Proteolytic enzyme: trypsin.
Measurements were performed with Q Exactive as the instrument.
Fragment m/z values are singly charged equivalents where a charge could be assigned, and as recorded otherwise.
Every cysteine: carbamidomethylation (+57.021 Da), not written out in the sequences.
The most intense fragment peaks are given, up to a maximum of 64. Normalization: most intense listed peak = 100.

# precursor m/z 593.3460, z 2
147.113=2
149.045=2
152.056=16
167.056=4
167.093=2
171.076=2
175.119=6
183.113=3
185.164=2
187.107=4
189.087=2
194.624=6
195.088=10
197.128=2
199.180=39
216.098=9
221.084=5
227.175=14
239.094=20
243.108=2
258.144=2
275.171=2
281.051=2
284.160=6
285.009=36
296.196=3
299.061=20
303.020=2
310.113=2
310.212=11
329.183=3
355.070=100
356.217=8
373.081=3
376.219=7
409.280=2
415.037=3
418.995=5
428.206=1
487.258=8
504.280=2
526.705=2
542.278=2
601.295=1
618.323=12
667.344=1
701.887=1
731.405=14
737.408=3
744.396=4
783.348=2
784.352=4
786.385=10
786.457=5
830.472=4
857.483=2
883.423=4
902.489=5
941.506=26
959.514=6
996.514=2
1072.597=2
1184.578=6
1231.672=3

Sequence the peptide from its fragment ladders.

Precursor (2+) at m/z 593.3460: neutral mass 1184.677 Da.

The y series is read from the C-terminus and starts from water plus a proton (19.018):
y1 147.113: +128.095 = K
y2 275.171: +128.058 = Q
y3 376.219: +101.048 = T
y4 504.280: +128.061 = Q
y5 618.323: +114.043 = N
y6 731.405: +113.082 = L/I
y7 830.472: +99.067 = V
y8 959.514: +129.042 = possibly E
y9 1072.597: +113.083 = L/I
From the final y ion to the full peptide (MH+): 113.09 = L/I

Here is the b series, read from the N-terminus and starting from a proton (1.007):
b2 227.175: +226.168 = possibly L/I + L/I
b3 356.217: +129.042 = possibly E

These singly charged ions give only part of the sequence: LL[129.042]VLNQTQK. Each L may be isoleucine.

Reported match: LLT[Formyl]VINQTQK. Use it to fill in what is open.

129.042 = T[Formyl] (calculated 129.043)
Whole peptide: calculated 1184.676 Da, measured 1184.677.

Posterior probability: 90%
Peak labels:
y1: 147.11
a2: 199.18
b2: 227.18
y2-NH3: 258.14
y2: 275.17
b3: 356.22
y3: 376.22
y4: 504.28
y5-NH3: 601.30
y5: 618.32
y6: 731.41
y7: 830.47
y8-H2O: 941.51
y8: 959.51
y9: 1072.60